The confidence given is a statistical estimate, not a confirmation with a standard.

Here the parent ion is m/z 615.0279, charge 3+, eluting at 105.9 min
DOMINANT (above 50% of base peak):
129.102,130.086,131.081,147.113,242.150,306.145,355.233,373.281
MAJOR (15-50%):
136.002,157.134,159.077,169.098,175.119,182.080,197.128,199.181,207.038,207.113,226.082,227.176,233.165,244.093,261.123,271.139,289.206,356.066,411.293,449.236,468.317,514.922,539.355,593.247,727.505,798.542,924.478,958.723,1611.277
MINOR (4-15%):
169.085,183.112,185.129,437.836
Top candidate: SAFINGVNELAILQLLK (90%)
Modifications: none
Molecular formula: C85H143N21O24
Calculated mass: 1842.0615 Da
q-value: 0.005
Organism: Priestia megaterium
Precursor neutral mass: 1842.062 Da
Residues the ladder does not order: S1-A2, I4-L10, I12-Q14
Interpreted peaks: 129.102 (y1-H2O), 130.086 (y1-NH3), 131.081 (a2), 147.113 (y1), 159.077 (b2), 271.139 (internal NGV), 306.145 (b3), 355.233 (internal ILQ), 373.281 (y3), 411.293 (internal LAIL), 468.317 (internal ILQL), 727.505 (y6), 798.542 (y7)

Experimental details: Species: Priestia megaterium NBRC 15308 = ATCC 14581. Proteomic analysis of Priestia megaterium cells on a Q Exactive mass spectrometer. Recorded for this sample: strain: NBRC 15308 (ATCC 14581). The digestion used trypsin. The peptides were measured on Q Exactive.